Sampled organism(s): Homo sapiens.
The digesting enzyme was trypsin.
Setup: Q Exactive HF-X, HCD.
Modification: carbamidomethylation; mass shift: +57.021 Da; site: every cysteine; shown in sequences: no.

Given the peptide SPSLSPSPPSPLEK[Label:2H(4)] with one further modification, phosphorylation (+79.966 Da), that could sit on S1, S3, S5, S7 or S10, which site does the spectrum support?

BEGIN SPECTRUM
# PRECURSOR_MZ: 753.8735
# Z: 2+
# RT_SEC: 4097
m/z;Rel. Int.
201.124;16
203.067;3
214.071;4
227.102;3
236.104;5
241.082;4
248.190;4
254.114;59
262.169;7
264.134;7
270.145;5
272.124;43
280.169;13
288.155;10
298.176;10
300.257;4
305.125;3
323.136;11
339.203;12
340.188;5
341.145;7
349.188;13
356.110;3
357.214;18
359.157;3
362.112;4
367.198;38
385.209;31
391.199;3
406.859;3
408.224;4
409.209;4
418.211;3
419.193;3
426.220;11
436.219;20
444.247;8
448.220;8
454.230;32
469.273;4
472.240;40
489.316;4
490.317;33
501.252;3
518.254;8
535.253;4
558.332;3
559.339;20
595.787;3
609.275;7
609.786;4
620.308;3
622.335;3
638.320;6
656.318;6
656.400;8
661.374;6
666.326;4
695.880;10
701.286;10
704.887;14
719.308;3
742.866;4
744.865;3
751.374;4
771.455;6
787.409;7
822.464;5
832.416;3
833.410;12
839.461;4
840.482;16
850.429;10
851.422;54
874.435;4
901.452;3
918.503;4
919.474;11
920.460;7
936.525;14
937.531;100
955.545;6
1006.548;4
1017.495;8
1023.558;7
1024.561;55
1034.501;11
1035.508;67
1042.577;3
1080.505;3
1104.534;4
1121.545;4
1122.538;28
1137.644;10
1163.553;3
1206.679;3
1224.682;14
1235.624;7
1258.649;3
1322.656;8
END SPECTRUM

SPSLSPSPPS[Phospho]PLEK[Label:2H(4)], modified at S10. b9 at 850.429 and y7 at 851.422 will fit S10 but will not fit S7. Compatible with b5 at 472.240, y7 at 851.422 and y9 at 1035.508: S10. Not compatible: S5. Ion evidence (b3 at 272.124, y7 at 851.422 and y9 at 1035.508) fits S10, not S3.

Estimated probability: 0.99
Fragment annotation: {"int(SL)": 201.12, "b3-H2O": 254.11, "y2-H2O": 262.17, "int(SLS-H2O)": 270.15, "b3": 272.12, "int(SLS)": 288.16, "int(PSL)": 298.18, "int(PLE)": 340.19, "a4": 357.21, "int(PPS[Phospho])": 362.11, "b4-H2O": 367.20, "b4": 385.21, "a5": 444.25, "b5-H2O": 454.23, "y9-H3PO4(2+)": 469.27, "b5": 472.24, "y4": 490.32, "y9(2+)": 518.25, "y5-H3PO4": 559.34, "b7-H2O": 638.32, "y13-H3PO4(2+)": 661.37, "precursor-H3PO4(2+)": 704.89, "precursor-H2O(2+)": 744.87, "b9-H2O": 832.42, "y7-H2O": 833.41, "y8-H3PO4": 840.48, "b9": 850.43, "y7": 851.42, "y9-H3PO4": 937.53, "y9-H2O": 1017.50, "y10-H3PO4": 1024.56, "y9": 1035.51, "y10-H2O": 1104.53, "y10": 1122.54, "y11-H3PO4": 1137.64, "y12-H3PO4": 1224.68, "y11": 1235.62, "y12": 1322.66}